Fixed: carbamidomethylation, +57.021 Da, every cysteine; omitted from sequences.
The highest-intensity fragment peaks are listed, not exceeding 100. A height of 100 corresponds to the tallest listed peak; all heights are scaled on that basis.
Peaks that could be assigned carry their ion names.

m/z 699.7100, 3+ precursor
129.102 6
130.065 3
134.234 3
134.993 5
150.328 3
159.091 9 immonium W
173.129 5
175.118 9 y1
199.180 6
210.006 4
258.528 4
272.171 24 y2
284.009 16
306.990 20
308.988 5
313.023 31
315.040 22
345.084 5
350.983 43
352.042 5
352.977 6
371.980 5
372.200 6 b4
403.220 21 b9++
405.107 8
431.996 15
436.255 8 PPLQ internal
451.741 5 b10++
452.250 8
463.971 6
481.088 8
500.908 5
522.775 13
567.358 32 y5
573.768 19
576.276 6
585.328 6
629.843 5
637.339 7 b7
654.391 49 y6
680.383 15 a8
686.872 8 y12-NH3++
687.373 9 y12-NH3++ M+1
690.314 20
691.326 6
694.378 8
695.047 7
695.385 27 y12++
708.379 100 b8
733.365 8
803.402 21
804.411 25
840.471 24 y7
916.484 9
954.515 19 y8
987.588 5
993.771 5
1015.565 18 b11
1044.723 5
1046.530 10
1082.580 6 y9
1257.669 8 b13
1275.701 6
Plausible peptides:
#1 SGARPPAAPPLQNWSPVVPR 0.90
Mods: none
Elemental formula: C95H149N29O25
Monoisotopic mass: 2096.1279 Da
Precursor mass error: -9.4 ppm
Share of listed intensity explained: 48%
Measured neutral mass: 2096.108 Da
Order not shown by the fragments: S1-R4, P5-A7, P16-V18

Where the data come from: Organism(s): Homo sapiens. The experiment used HCD for fragmentation.